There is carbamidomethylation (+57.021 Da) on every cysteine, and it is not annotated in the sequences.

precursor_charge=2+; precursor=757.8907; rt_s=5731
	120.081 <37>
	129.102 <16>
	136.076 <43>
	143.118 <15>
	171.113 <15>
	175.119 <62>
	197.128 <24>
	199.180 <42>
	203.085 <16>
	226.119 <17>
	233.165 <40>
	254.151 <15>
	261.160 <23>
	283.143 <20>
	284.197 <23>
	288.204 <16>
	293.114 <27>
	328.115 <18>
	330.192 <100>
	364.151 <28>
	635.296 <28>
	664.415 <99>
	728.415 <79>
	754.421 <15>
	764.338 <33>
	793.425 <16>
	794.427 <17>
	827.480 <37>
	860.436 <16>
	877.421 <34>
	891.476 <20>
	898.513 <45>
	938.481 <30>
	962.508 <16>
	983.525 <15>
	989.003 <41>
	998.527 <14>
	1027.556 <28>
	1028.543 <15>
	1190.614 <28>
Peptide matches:
* LFYEAYPPM(ox)VIR	99%
Mods: oxidation on M9
Chemical formula: C73H107N15O18S
Monoisotopic mass: 1513.7639 Da
Explained intensity: 49%
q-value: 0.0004
Protein: Molybdopterin synthase catalytic subunit 1 (moaE1, P9WJR3)
Residues: 56-67
Taxon: Mycobacterium tuberculosis
Precursor neutral mass: 1513.767 Da
Peaks accounted for: {"664.42": "y6-CH4SO", "728.42": "y6", "175.12": "y1", "898.51": "y8-CH4SO", "136.08": "immonium Y", "233.17": "a2", "120.08": "immonium F", "827.48": "y7-CH4SO", "364.15": "YEA internal", "1190.61": "y10-CH4SO", "1027.56": "y9-CH4SO", "261.16": "b2", "891.48": "y7", "288.20": "y2", "962.51": "y8"}

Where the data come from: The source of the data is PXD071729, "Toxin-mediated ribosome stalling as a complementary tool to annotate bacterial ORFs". Sample from Mycobacterium tuberculosis H37Rv. enzyme=trypsin. The mass spectrometer used for acquisition was Orbitrap Eclipse.